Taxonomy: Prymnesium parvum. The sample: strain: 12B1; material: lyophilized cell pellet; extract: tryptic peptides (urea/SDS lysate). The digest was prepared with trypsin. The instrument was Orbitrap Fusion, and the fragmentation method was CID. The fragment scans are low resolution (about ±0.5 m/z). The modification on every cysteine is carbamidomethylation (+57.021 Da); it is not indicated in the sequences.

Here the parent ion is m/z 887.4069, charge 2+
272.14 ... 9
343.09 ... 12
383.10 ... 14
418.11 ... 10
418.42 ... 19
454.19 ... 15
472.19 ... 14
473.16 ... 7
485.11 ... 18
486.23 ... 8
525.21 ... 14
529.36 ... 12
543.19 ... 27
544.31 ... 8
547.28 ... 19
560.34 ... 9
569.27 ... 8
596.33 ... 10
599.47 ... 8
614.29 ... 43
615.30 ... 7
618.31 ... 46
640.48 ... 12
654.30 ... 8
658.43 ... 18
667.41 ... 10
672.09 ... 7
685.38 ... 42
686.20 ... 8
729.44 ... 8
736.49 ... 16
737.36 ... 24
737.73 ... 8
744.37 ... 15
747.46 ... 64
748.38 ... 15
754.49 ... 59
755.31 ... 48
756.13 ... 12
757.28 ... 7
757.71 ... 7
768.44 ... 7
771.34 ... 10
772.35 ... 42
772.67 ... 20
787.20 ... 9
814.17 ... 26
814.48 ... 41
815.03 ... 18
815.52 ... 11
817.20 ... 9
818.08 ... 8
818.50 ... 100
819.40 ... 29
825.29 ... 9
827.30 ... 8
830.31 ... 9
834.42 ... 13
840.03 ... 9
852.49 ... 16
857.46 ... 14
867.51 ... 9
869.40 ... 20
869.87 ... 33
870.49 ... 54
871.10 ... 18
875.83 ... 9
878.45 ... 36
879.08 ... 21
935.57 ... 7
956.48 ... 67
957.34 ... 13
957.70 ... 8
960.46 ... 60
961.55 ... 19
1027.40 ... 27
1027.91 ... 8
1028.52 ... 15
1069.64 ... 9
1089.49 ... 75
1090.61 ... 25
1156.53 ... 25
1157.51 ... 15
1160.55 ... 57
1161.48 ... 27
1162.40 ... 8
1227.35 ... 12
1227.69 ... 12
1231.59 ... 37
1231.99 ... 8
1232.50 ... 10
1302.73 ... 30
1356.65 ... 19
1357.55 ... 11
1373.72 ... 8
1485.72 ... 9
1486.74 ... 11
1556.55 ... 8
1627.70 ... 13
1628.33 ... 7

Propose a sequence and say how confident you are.
AEAEAAAAEAAAEAEEAAK
P(correct): 99%

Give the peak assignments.
  418.11 y4
  547.28 y5
  618.31 y6
  747.46 y7
  818.50 y8
  960.46 y10
  1089.49 y11
  1160.55 y12
  1231.59 y13
  1302.73 y14
  1373.72 y15
  272.14 b3
  472.19 b5
  543.19 b6
  614.29 b7
  685.38 b8
  814.48 b9
  956.48 b11
  1027.40 b12
  1156.53 b13
  1227.69 b14
  1356.65 b15
  1556.55 b17
  1627.70 b18
  729.44 y7-H2O
  383.10 b4-H2O
  454.19 b5-H2O
  525.21 b6-H2O
  596.33 b7-H2O
  667.41 b8-H2O
  857.46 a10
  1485.72 b16 or y16-NH3
  878.45 prec-H2O 2+
  544.31 b6 M+1
  615.30 b7 M+1
  686.20 b8 M+1
  748.38 y7 M+1
  819.40 y8 M+1
  957.34 b11 M+1
  961.55 y10 M+1
  1090.61 y11 M+1
  1157.51 b13 M+1
  1161.48 y12 M+1
  1357.55 b15 M+1

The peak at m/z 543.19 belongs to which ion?
Peak m/z 543.19 -> b6: the first 6 residues (AEAEAA), charge 1+.

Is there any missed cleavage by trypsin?
No, none.

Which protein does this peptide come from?
Uncharacterized protein (AB1Y20_006950, A0AB34J362), residues 497 to 515.